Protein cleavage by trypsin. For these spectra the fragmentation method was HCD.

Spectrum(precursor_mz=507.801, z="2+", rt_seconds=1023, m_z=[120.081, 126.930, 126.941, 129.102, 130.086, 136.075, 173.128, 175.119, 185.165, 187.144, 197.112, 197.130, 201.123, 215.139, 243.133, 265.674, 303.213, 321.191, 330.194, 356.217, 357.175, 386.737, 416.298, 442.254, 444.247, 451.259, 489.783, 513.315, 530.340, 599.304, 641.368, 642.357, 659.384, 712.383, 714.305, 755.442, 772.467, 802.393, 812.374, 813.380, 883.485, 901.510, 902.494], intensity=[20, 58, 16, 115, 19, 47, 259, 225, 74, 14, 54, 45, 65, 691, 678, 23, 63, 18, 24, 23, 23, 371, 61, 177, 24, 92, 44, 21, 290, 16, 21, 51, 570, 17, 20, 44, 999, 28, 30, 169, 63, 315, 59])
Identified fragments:
303.213,y2 +RK
416.298,y3 +L
530.340,y4 +N
265.674,y4++
659.384,y5 +E
330.194,y5++
772.467,y6 +I
386.737,y6++
901.510,y7 +E
451.259,y7++
243.133,b2 +IE
356.217,b3 +I
599.304,b5 +EN
712.383,b6 +L
129.102,y1-H2O
130.086,y1-NH3
513.315,y4-NH3
641.368,y5-H2O
642.357,y5-NH3
321.191,y5-H2O++
755.442,y6-NH3
442.254,y7-H2O++
215.139,a2
357.175,internal-IEN
Candidates, best first:
* IEIENLRK, probability 99%
Formula: C44H79N13O14
Matched intensity: 78%
Backbone bonds with an ion: 6 of 7
Order taken from the database: R7-K8